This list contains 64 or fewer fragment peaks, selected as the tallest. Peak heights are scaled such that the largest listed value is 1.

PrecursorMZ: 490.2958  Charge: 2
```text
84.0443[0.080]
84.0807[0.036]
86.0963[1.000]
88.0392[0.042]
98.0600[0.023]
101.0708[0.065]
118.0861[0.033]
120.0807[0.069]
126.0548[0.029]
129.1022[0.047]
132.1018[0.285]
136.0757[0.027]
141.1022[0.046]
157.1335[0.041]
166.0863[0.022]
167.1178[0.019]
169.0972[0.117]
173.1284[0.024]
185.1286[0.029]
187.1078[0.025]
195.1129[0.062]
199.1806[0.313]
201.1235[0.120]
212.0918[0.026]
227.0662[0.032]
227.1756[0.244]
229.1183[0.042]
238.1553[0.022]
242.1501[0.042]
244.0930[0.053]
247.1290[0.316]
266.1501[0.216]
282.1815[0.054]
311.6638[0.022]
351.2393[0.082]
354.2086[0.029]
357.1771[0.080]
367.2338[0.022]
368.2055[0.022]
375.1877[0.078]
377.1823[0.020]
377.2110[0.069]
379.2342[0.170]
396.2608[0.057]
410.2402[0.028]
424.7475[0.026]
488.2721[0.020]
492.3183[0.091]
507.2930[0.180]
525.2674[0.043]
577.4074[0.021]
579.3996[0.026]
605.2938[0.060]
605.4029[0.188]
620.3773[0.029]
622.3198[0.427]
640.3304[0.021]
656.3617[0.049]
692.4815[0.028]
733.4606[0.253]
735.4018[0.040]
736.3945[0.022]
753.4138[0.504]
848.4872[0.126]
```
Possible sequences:
1) ILPPALQDI (almost certain, 99%)
Molecular formula: C46H78N10O13
Calculated mass: 978.5750 Da
Precursor mass error: +2.1 ppm
Matched intensity: 84%
Cleavages seen: 6 of 8
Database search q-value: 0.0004
Source protein: Nesprin-2 (SYNE2, Q8WXH0)
Position in protein: 5424-5432
Protein's organism: Homo sapiens
Peak assignments: 84.0443 -> Imm-Q-17 | 86.0963 -> Imm-L/I | 88.0392 -> Imm-D | 101.0708 -> Imm-Q | 132.1018 -> y1 | 141.1022 -> internal PA-28 | 157.1335 -> internal AL-28 | 167.1178 -> internal PP-28 | 169.0972 -> internal PA | 185.1286 -> internal AL | 195.1129 -> internal PP | 199.1806 -> a2 | 227.1756 -> b2 | 229.1183 -> y2-18 | 242.1501 -> internal LQ | 244.0930 -> internal QD | 247.1290 -> y2 | 266.1501 -> internal PPA | 282.1815 -> internal PAL | 357.1771 -> y3-18 | 375.1877 -> y3 | 379.2342 -> internal LPPA | 410.2402 -> internal PALQ | 488.2721 -> y4 | 492.3183 -> b5 | 507.2930 -> internal PPALQ | 525.2674 -> internal PALQD | 577.4074 -> a6 | 605.4029 -> b6 | 622.3198 -> internal PPALQD | 656.3617 -> y6 | 733.4606 -> b7 | 735.4018 -> y7-18 | 736.3945 -> y7-17 | 753.4138 -> y7 | 848.4872 -> b8

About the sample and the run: Organism: Homo sapiens. Conditions of this sample: run type: fraction series; strain: SK-N-MC expressing HLA-A*02:01; material: cells; health: Ewing sarcoma; treatment: interferon gamma; dose: 100 IU/mL; time: 24 h; extract: HLA class I peptides (bb7.2 immunoprecipitation); fraction: 8. No protease step here; the peptides were measured undigested. Acquired on Orbitrap Fusion with HCD.